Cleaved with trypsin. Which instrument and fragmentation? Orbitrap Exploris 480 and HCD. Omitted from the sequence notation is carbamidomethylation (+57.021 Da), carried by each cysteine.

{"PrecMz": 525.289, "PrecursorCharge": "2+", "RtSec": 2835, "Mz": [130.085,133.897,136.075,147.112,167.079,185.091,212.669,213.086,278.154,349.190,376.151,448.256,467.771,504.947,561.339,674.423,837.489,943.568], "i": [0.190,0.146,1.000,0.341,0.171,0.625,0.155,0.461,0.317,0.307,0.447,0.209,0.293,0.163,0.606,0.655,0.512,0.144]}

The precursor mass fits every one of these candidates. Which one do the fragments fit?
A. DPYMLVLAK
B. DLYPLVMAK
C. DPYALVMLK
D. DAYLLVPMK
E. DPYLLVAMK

Option E. Matched b and y ions stand at 6 for A, 5 for B, 6 for C, 3 for D and 10 for E.

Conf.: 0.99
Annotation: {"y1+": 147.112, "y2+": 278.154, "y3+": 349.190, "y4+": 448.256, "y5+": 561.339, "y6+": 674.423, "y7+": 837.489, "y8++": 467.771, "b2+": 213.086, "b3+": 376.151, "y1-NH3+": 130.085, "a2+": 185.091, "immonium Y": 136.075}